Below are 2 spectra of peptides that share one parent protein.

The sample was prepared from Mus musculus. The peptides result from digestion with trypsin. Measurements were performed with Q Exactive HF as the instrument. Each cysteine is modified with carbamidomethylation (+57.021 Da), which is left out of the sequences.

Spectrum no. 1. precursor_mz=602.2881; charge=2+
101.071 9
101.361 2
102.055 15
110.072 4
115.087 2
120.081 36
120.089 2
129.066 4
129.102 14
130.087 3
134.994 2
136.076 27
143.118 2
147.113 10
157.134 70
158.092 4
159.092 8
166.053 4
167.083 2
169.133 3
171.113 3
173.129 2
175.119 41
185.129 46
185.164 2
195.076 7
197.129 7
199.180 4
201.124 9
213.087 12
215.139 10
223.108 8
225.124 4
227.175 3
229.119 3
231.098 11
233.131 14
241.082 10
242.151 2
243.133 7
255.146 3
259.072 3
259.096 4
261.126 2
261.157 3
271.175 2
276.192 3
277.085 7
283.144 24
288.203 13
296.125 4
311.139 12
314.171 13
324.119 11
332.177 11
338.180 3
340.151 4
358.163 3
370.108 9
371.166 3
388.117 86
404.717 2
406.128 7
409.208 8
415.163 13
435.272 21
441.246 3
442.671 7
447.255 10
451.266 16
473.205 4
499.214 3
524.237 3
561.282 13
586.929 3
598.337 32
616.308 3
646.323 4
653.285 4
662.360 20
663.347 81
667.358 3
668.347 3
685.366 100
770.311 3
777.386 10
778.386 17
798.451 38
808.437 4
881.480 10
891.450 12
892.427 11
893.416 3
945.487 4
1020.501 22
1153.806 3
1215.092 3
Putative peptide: EEM(+15.99)ISYFLR
How sure: 99%
Ion assignments: 175.12 is y1, 288.20 is y2, 435.27 is y3, 598.34 is y4, 685.37 is y5, 798.45 is y6, 945.49 is y7, 259.10 is b2, 406.13 is b3, 158.09 is y1-NH3, 271.18 is y2-NH3, 667.36 is y5-H2O, 668.35 is y5-NH3, 241.08 is b2-H2O, 388.12 is b3-H2O, 102.06 is a1, 231.10 is a2, 120.08 is F immonium, 136.08 is Y immonium

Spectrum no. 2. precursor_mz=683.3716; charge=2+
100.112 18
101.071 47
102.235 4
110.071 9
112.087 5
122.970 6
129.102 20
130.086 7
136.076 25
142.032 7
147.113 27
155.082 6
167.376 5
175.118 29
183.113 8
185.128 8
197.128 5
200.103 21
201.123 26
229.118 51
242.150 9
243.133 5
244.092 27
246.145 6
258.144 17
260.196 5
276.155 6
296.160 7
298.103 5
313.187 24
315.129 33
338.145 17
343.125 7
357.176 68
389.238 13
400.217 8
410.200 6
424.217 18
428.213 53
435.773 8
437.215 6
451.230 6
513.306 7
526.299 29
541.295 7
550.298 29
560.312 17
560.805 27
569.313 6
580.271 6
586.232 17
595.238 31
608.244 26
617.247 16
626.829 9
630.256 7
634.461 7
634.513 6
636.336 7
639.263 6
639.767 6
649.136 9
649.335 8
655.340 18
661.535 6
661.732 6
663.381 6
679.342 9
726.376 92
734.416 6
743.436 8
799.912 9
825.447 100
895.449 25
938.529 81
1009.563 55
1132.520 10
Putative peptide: LDQALVAEHIEK
How sure: 99%
Ion assignments: 147.11 is y1, 276.16 is y2, 389.24 is y3, 526.30 is y4, 655.34 is y5, 726.38 is y6, 825.45 is y7, 938.53 is y8, 1009.56 is y9, 569.31 is y10++, 626.83 is y11++, 229.12 is b2, 357.18 is b3, 428.21 is b4, 541.30 is b5, 129.10 is y1-H2O, 130.09 is y1-NH3, 258.14 is y2-H2O, 560.31 is y10-H2O++, 560.81 is y10-NH3++, 410.20 is b4-H2O, 201.12 is a2, 400.22 is a4, 513.31 is a5, 185.13 is int AL, 200.10 is int QA, 243.13 is int IE, 244.09 is int DQ, 313.19 is int QAL, 315.13 is int DQA, 338.15 is int AEH, 437.22 is int VAEH, 451.23 is int AEHI, 101.07 is Q immonium, 110.07 is H immonium

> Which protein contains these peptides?
RAS guanyl-releasing protein 2 (Rasgrp2, Q9QUG9).

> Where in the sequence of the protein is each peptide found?
LDQALVAEHIEK (418-429), EEMISYFLR (478-486).

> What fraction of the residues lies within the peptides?
3% of the sequence (21 out of 608 residues).